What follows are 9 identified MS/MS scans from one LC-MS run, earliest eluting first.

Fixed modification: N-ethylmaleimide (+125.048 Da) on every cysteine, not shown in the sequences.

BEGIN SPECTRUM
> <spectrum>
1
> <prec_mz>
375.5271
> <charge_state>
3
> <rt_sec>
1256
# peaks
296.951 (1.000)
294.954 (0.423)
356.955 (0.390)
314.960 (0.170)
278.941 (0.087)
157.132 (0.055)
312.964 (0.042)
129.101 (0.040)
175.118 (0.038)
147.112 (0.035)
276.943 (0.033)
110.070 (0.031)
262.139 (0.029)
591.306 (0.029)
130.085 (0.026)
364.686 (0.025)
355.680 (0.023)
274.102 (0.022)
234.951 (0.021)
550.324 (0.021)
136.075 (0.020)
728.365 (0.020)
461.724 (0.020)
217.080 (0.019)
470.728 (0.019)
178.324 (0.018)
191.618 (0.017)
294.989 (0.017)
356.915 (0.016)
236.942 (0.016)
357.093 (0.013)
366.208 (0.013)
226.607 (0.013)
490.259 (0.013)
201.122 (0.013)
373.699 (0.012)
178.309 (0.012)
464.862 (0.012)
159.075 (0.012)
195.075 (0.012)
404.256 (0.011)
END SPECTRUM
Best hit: ALPDHTESVR
Est. probability: 90%
Chemical formula: C47H77N15O17
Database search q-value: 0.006
Order not shown by the fragments: A1-L2, P3-D4, E7-V9
Annotation: 157.132 a2 | 175.118 y1 | 110.070 immonium H | 591.306 y5 | 364.686 y6++ | 355.680 y6-H2O++ | 728.365 y6 | 461.724 y8-H2O++ | 470.728 y8++ | 490.259 y4

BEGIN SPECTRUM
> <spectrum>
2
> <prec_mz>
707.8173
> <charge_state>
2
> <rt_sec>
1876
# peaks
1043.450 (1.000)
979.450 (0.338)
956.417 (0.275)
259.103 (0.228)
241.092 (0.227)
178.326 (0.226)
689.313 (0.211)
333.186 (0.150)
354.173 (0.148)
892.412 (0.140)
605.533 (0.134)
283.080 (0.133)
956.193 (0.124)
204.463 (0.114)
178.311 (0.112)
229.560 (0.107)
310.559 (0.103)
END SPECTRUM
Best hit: GNSISSM[Oxidation]ELM[Oxidation]ASR
Est. probability: 90%
Chemical formula: C54H95N17O23S2
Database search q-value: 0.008
Order not shown by the fragments: G1-S3, S6-M10, A11-R13
Annotation: 1043.450 y9 | 979.450 y9-CH4SO | 956.417 y8 | 259.103 b3 | 241.092 b3-H2O | 333.186 y3 | 354.173 b4-H2O

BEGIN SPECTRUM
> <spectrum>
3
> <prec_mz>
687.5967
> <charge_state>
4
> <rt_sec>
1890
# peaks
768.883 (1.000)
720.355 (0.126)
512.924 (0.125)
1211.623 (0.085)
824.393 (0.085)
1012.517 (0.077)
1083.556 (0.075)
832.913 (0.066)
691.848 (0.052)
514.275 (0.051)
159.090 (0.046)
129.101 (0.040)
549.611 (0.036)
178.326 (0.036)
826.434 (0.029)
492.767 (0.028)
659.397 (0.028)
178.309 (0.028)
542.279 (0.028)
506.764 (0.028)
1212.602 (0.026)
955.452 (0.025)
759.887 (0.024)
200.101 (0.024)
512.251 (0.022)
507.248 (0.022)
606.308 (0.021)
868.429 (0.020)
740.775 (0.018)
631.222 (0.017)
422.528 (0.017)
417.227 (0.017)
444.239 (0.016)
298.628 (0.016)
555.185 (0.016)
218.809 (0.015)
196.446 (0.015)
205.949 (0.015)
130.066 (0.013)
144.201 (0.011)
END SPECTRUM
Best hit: KPGQTTVGGWAQPGGSARPGGSAQPANGR
Est. probability: 90%
Chemical formula: C115H183N41O38
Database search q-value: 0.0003
Order not shown by the fragments: K1-G9, G15-Q24, P25-R29
Annotation: 768.883 y17++ | 720.355 y16++ | 512.924 y17+++ | 1211.623 b12 | 824.393 y18-NH3++ | 1012.517 b10 | 1083.556 b11 | 832.913 y18++ | 691.848 y15++ | 514.275 y5 | 159.090 immonium W | 826.434 b9 | 542.279 b11++ | 506.764 b10++ | 759.887 y17-H2O++ | 200.101 int. AQ | 606.308 b12++ | 868.429 y19++

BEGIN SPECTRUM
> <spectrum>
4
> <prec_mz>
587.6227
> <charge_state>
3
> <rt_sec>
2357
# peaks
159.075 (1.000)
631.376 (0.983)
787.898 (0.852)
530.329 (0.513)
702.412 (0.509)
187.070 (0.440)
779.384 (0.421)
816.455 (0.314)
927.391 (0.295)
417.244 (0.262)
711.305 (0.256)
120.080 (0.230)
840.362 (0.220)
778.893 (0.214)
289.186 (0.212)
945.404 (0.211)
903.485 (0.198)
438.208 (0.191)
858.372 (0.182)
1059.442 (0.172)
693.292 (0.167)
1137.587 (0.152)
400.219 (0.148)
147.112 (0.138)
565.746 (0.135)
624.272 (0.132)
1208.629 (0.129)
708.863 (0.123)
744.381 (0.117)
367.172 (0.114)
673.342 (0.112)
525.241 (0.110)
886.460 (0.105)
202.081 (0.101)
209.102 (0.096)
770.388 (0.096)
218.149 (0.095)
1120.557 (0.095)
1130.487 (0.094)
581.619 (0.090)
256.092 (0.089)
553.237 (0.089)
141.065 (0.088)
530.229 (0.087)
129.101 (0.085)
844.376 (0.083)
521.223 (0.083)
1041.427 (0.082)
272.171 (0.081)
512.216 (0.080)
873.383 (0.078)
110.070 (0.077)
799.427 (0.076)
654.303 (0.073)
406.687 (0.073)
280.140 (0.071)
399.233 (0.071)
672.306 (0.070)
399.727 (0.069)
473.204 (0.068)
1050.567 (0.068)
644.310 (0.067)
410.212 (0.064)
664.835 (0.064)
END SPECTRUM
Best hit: DASAAHASFSNATLQAAK
Est. probability: 99%
Chemical formula: C74H117N23O27
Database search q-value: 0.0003
Order not shown by the fragments: D1-A2
Annotation: 159.075 a2 | 631.376 y6 | 787.898 y16++ | 530.329 y5 | 702.412 y7 | 187.070 b2 | 779.384 y16-NH3++ | 816.455 y8 | 927.391 b10-H2O | 417.244 y4 | 711.305 b8 | 120.080 immonium F | 840.362 b9-H2O | 778.893 y16-H2O++ | 289.186 y3 | 945.404 b10 | 903.485 y9 | 858.372 b9 | 1059.442 b11 | 693.292 b8-H2O | 1137.587 y11 | 400.219 y4-NH3 | 147.112 y1 | 565.746 b12++ | 624.272 b7 | 1208.629 y12 | 708.863 y14++ | 744.381 y15++ | 367.172 int. SAAH | 673.342 y13++ | 525.241 a6 | 886.460 y9-NH3 | 202.081 int. SN | 209.102 int. AH | 218.149 y2 | 1120.557 y11-NH3 | 1130.487 b12 | 581.619 precursor-H2O+++ | 256.092 b3-H2O | 553.237 b6 | 530.229 b11++ | 129.101 y1-H2O | 521.223 b11-H2O++ | 1041.427 b11-H2O | 110.070 immonium H | 799.427 y8-NH3 | 280.140 int. AAH | 399.233 y4-H2O | 399.727 y8-H2O++ | 473.204 b10++ | 1050.567 y10 | 664.835 y13-NH3++

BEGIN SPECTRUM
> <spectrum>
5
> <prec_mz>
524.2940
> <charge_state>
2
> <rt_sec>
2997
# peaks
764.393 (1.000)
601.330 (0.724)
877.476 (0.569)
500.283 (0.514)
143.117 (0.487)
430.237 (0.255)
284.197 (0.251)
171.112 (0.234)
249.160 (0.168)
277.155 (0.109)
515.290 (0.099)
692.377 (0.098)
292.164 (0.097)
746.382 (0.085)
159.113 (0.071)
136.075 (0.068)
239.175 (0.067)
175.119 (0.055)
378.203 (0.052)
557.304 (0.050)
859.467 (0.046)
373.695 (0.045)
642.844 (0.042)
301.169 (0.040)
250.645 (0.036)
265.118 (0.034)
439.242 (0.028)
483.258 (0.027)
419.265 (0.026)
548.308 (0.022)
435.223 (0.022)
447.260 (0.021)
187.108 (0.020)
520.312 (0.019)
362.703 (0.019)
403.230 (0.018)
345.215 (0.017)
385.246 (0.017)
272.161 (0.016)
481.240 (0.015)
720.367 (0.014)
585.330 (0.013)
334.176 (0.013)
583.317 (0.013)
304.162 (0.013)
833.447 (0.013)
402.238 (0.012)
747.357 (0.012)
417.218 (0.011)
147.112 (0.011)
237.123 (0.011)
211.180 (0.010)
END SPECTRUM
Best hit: GILYTPVER
Est. probability: 99%
Chemical formula: C48H78N12O14
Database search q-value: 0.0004
Order not shown by the fragments: G1-I2
Annotation: 764.393 y6 | 601.330 y5 | 877.476 y7 | 500.283 y4 | 143.117 a2 | 430.237 y7-H2O++ | 284.197 b3 | 171.112 b2 | 249.160 int. LY-CO | 277.155 int. LY | 515.290 precursor-H2O++ | 292.164 y5-H2O++ | 746.382 y6-H2O | 136.075 immonium Y | 175.119 y1 | 378.203 int. LYT | 859.467 y7-H2O | 373.695 y6-H2O++ | 301.169 y5++ | 250.645 y4++ | 265.118 int. YT | 439.242 y7++ | 483.258 y4-NH3 | 419.265 a4 | 548.308 b5 | 447.260 b4 | 520.312 a5 | 403.230 y3 | 583.317 y5-H2O | 304.162 y2 | 237.123 int. YT-CO

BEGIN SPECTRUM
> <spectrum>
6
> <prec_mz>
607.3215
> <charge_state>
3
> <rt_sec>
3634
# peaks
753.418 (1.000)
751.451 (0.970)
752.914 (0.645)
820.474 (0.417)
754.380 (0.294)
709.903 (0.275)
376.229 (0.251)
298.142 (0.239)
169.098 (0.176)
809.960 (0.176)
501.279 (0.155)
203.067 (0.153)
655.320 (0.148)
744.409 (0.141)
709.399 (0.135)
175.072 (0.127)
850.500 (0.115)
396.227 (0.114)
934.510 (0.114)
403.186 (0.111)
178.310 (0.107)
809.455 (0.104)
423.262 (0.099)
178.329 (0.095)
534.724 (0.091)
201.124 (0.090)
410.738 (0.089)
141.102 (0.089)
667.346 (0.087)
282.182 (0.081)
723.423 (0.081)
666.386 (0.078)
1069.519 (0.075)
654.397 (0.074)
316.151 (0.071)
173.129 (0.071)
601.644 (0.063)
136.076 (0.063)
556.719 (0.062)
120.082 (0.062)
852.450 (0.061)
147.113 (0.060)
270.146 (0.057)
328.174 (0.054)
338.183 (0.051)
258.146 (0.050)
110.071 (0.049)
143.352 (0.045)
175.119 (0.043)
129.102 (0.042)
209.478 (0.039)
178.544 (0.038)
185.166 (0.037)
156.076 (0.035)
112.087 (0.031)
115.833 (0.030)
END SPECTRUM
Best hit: DSISSLETHVPPTLPAR
Est. probability: 90%
Chemical formula: C79H130N22O27
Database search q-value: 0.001
Protein: BY PROTMAP: gi|472588017|gb|EMS25513.1| PH domain containing protein [Rhodosporidium toruloides NP11] gi|647401479|emb|CDR47744.1| RHTO0S15e01442g1_1 [Rhodosporidium toruloides] (FGENESH: predicted gene_7.474, A0A0K3CH19)
Protein positions: 541-557
Order not shown by the fragments: D1-S2, S5-V10, P12-A16
Annotation: 753.418 y14++ iso1 | 751.451 y7 | 752.914 y14++ | 376.229 y7++ | 298.142 b3-H2O | 169.098 int. PA | 809.960 y15++ iso1 | 203.067 b2 | 744.409 y14-NH3++ | 709.399 y13++ | 175.072 a2 | 403.186 b4 | 809.455 y15++ | 201.124 int. SI | 141.102 int. PA-CO | 282.182 int. LPA | 1069.519 b10 | 654.397 y6 | 316.151 b3 | 173.129 int. SI-CO | 601.644 precursor-NH3+++ | 338.183 int. THV | 110.071 immonium H | 175.119 y1 | 112.087 immonium R-NH3

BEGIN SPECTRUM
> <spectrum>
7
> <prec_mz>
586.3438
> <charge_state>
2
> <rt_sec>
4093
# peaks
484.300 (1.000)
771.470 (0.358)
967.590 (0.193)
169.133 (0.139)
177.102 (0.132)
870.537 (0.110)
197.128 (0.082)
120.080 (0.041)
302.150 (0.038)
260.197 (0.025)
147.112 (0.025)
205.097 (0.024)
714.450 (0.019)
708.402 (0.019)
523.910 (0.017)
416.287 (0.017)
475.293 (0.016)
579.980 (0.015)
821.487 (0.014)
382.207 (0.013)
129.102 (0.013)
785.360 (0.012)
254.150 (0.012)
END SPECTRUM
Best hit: GFPVGQGLGVLK
Est. probability: 99%
Chemical formula: C55H90N14O14
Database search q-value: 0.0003
Order not shown by the fragments: G1-F2, Q6-L8, G9-V10
Annotation: 484.300 y10++ | 771.470 y8 | 967.590 y10 | 169.133 int. PV-CO | 177.102 a2 | 870.537 y9 | 197.128 int. PV | 120.080 immonium F | 302.150 b3 | 260.197 y2 | 147.112 y1 | 205.097 b2 | 714.450 y7 | 416.287 y4 | 382.207 int. PVGQ | 129.102 y1-H2O | 254.150 int. PVG

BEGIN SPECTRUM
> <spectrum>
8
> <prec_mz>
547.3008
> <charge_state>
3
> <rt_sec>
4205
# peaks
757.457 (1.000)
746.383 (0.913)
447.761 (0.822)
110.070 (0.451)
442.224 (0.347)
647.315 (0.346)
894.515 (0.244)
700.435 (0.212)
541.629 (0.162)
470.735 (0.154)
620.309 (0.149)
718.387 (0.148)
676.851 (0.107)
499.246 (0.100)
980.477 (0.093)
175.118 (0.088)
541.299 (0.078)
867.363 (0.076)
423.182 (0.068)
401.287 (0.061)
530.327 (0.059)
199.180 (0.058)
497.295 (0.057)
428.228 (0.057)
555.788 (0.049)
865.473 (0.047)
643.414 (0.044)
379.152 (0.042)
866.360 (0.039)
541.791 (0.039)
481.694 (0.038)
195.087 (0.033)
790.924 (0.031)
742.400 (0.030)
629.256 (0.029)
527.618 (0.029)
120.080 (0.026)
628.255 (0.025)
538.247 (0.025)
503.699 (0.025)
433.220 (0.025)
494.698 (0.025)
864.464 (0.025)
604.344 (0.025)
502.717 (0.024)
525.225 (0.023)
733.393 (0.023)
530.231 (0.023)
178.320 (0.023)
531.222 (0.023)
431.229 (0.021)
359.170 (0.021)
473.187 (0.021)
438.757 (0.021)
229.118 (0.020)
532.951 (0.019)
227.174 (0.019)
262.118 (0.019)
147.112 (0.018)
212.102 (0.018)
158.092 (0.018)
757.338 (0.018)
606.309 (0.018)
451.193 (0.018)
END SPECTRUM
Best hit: RFEDVVHGGLELLR
Est. probability: 99%
Chemical formula: C73H118N22O21
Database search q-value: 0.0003
Protein: Uncharacterized protein (FGENESH: predicted gene_14.123, A0A0K3CPU1)
Protein positions: 79-92
Order not shown by the fragments: F2-E3, D4-V5
Annotation: 757.457 y7 | 746.383 b6 | 447.761 y8++ | 110.070 immonium H | 442.224 b7++ | 647.315 b5 | 894.515 y8 | 700.435 y6 | 541.629 precursor-NH3+++ | 470.735 b8++ | 620.309 b11++ | 718.387 a6 | 676.851 b12++ | 499.246 b9++ | 175.118 y1 | 541.299 precursor-H2O+++ | 401.287 y3 | 530.327 y4 | 199.180 int. LL-CO | 497.295 y9++ | 555.788 b10++ | 643.414 y5 | 195.087 int. HG | 742.400 y13++ | 120.080 immonium F | 433.220 b3 | 604.344 y11++ | 733.393 b13++ | 530.231 b4-H2O | 531.222 b4-NH3 | 438.757 y8-H2O++ | 227.174 int. LL | 158.092 y1-NH3

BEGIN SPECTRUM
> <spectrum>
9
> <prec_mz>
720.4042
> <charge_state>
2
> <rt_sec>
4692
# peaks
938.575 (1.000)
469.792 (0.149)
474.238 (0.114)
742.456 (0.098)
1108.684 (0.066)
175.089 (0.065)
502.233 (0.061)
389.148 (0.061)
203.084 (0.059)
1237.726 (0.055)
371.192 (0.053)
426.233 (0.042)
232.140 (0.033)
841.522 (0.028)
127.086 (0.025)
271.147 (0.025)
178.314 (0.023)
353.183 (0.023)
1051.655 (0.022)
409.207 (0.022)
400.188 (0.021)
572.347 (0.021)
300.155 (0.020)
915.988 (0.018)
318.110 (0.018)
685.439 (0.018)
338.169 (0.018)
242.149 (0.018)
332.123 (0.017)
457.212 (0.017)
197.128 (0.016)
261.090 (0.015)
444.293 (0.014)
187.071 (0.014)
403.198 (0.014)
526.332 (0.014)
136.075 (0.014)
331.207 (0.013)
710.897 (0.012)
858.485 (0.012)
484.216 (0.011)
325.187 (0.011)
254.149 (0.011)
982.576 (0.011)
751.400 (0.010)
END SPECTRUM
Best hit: AMEGLPVGLQIVGR
Est. probability: 99%
Chemical formula: C63H110N18O18S
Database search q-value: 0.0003
Order not shown by the fragments: A1-M2, G13-R14
Annotation: 938.575 y9 | 469.792 y9++ | 474.238 a5 | 742.456 y7 | 1108.684 y11 | 175.089 a2 | 502.233 b5 | 389.148 b4 | 203.084 b2 | 1237.726 y12 | 232.140 y2 | 841.522 y8 | 1051.655 y10 | 572.347 y5 | 300.155 int. EGL | 318.110 int. MEG | 685.439 y6 | 242.149 int. LQ | 332.123 b3 | 197.128 int. PV | 261.090 int. ME | 444.293 y4 | 187.071 int. EG | 526.332 y10++ | 331.207 y3 | 484.216 b5-H2O | 254.149 int. PVG

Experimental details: Organisms in this study: Yarrowia lipolytica and Rhodotorula toruloides. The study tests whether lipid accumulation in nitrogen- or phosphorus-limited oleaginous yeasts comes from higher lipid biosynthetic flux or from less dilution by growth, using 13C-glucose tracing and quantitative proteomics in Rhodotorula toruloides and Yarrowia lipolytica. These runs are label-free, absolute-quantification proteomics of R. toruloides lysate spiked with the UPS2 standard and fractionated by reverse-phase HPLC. Experimental condition: strain: IFO0880; material: cells; method: label-free data-dependent acquisition, Orbitrap Fusion Lumos. Digestion enzyme: trypsin. Fragmented using HCD.